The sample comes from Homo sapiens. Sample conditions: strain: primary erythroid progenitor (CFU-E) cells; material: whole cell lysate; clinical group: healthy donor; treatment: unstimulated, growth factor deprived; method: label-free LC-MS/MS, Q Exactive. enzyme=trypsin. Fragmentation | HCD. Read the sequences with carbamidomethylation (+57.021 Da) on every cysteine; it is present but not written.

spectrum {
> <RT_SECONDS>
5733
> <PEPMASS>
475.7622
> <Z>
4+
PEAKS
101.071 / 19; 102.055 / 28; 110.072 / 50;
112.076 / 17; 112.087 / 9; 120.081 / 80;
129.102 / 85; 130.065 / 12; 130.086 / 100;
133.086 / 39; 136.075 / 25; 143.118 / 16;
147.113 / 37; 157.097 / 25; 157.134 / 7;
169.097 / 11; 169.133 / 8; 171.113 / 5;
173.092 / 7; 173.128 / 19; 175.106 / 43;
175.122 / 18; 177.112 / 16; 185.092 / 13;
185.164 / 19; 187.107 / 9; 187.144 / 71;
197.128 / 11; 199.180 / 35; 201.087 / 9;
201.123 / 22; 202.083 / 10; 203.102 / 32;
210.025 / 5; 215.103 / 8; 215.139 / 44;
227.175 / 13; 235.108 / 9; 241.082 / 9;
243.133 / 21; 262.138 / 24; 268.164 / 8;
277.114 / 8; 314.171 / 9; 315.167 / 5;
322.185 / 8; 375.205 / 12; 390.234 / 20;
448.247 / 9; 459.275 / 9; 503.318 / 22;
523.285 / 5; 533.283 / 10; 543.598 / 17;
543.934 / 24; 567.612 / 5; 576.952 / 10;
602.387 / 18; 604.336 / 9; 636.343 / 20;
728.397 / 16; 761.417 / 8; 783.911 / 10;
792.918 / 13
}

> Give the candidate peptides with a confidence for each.
TTIEAIHGLM[+15.9949]SQVIKDK
Confidence: 99%

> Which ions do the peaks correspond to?
mz,ion
101.071,imm(Q)
102.055,imm(E)
110.072,imm(H)
129.102,y1-18
130.086,y1-17
147.113,y1
175.106,a2
185.092,b2-18
187.107,y3-17(2+)
203.102,b2
262.138,y2
314.171,IEA internal
315.167,SQV internal
322.185,AIH internal
390.234,y3
503.318,y4
602.387,y5
636.343,y11(2+)
728.397,y13(2+)
783.911,y14-18(2+)
792.918,y14(2+)

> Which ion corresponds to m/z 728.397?
m/z 728.397 is y13(2+): the last 13 residues (AIHGLMSQVIKDK), charge 2+.

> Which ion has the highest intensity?
Peak m/z 130.086 -> y1-17: the last residue (K), charge 1+ after loss of ammonia.